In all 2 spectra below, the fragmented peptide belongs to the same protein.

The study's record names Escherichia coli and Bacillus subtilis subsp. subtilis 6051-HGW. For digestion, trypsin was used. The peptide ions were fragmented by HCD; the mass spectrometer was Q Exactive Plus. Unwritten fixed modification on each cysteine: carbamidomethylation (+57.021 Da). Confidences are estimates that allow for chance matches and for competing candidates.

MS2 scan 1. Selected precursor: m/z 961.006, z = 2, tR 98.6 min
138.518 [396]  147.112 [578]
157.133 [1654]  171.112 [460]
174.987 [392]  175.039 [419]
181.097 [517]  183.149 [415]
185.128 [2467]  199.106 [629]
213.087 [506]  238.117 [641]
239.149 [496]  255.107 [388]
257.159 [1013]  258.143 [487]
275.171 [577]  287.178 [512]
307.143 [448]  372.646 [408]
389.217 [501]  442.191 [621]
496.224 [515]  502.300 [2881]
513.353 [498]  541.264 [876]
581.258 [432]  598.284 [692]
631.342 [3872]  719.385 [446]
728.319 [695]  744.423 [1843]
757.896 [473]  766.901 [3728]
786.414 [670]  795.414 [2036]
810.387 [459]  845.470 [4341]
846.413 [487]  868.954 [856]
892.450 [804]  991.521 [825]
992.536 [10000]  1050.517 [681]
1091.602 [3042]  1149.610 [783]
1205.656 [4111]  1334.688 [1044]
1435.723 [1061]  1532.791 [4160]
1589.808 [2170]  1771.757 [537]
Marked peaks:
- 147.112: y1 +K
- 275.171: y2 +Q
- 502.300: y4 +NL
- 631.342: y5 +E
- 744.423: y6 +I
- 845.470: y7 +T
- 992.536: y8 +F
- 1091.602: y9 +V
- 1205.656: y10 +N
- 1334.688: y11 +E
- 1435.723: y12 +T
- 1532.791: y13 +P
- 766.901: y13^2
- 1589.808: y14 +G
- 795.414: y14^2
- 868.954: y15^2 +F
- 185.128: b2 +IA
- 389.217: b4 +FG
- 257.159: y2-18
- 258.143: y2-17
- 757.896: y13-18^2
- 786.414: y14-18^2
- 157.133: a2
- 171.112: int PT-28
- 181.097: int PT-18
- 199.106: int PT
- 442.191: int PTEN
- 541.264: int PTENV
Ranking: {"IAFGPTENVFTIENLQK": "firm, 99%"}

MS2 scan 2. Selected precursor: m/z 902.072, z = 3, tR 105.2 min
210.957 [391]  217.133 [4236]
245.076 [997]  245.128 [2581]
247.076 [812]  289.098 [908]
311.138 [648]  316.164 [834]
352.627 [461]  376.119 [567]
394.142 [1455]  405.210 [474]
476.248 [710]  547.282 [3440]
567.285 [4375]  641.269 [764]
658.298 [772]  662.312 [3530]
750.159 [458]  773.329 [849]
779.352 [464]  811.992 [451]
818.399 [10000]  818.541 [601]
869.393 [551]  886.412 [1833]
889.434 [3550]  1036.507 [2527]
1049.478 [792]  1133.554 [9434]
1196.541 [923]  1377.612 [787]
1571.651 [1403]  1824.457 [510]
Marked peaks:
- 405.210: y3 +TER
- 476.248: y4 +A
- 547.282: y5 +A
- 662.312: y6 +D
- 818.399: y8 +GV
- 889.434: y9 +A
- 1036.507: y10 +F
- 1133.554: y11 +P
- 567.285: y11^2
- 1377.612: y13 +DE
- 658.298: b6
- 773.329: b7 +D
- 886.412: b8 +I
- 1049.478: b9 +Y
- 1196.541: b10 +F
- 1571.651: b13 +MDE
- 641.269: b6-17
- 869.393: b8-17
- 217.133: int PF-28
- 245.076: int DE
- 245.128: int PF
- 247.076: int MD
- 289.098: int CQ
- 311.138: int YF
- 316.164: int PFA
- 376.119: int MDE
- 394.142: int FMD
Ranking: {"ALCQNADIYFMDEPFAGVDAATER": "firm, 99%"}

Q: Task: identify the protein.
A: Manganese transport system ATP-binding protein MntB (mntB, O34338, Bacillus subtilis).

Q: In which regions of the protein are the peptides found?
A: ALCQNADIYFMDEPFAGVDAATER (150-173), IAFGPTENVFTIENLQK (214-230).

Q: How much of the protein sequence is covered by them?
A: Of 250 residues, they cover 41 (16%).